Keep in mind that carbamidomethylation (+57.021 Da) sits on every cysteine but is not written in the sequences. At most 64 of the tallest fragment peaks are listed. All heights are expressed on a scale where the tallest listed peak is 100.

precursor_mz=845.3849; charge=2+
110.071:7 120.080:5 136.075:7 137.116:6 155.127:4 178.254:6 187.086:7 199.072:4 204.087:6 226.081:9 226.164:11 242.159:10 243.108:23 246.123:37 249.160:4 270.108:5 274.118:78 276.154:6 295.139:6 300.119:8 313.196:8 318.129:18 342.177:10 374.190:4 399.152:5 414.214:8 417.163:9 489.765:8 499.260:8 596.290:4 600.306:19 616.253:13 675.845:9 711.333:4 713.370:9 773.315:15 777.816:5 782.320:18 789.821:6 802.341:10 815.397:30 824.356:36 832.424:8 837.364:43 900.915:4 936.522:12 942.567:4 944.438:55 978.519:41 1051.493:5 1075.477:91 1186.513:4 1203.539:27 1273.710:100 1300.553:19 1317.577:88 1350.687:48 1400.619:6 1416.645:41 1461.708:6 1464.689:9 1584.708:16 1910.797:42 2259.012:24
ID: SWVNQMESQTGEASK(+8) (confidence 99%)
Modified residues: a heavy SILAC label on K15; Elemental formula: C63[13C]6H108N18[15N]2O27S; Theoretical neutral mass: 1688.7555 Da; Error: -0.2 ppm; Intensity explained: 48%; Source protein: Ras GTPase-activating-like protein IQGAP1 (IQGAP1, P46940); Protein positions: 1097-1111; Species: Homo sapiens; Precursor neutral mass: 1688.755 Da; Order not shown by the fragments: S1-W2, S8-Q9, G11-E12
Fragment annotation:
155.127 y1+
242.159 y2+
313.196 y3+
499.260 y5+
600.306 y6+
815.397 y8+
944.438 y9+
1075.477 y10+
1203.539 y11+
1317.577 y12+
1416.645 y13+
274.118 b2+
137.116 y1-H2O+
711.333 y7-NH3+
1186.513 y11-NH3+
1300.553 y12-NH3+
1584.708 y14-H2O+
246.123 a2+
243.108 internal NQ
342.177 internal VNQ

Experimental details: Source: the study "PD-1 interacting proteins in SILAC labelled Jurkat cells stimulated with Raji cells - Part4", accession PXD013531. Biological source: Homo sapiens. Jurkat-PD-1-OST cells mixed with SILAC heavy (Lys8/Arg10) Raji cells plus SEE, lysed in n-dodecyl-β-maltoside, Strep-Tactin affinity purification, trypsin digestion; Orbitrap Fusion Lumos HCD data-dependent acquisition. The sample: strain: Jurkat T cells with heavy-labelled Raji B cells; material: PD-1-OST affinity-purified complexes from cell lysate; extract: Strep-Tactin affinity purification. Protease: trypsin. These spectra were measured on Orbitrap Fusion Lumos. Fragments with a clear isotope pattern were recalculated as singly charged ions.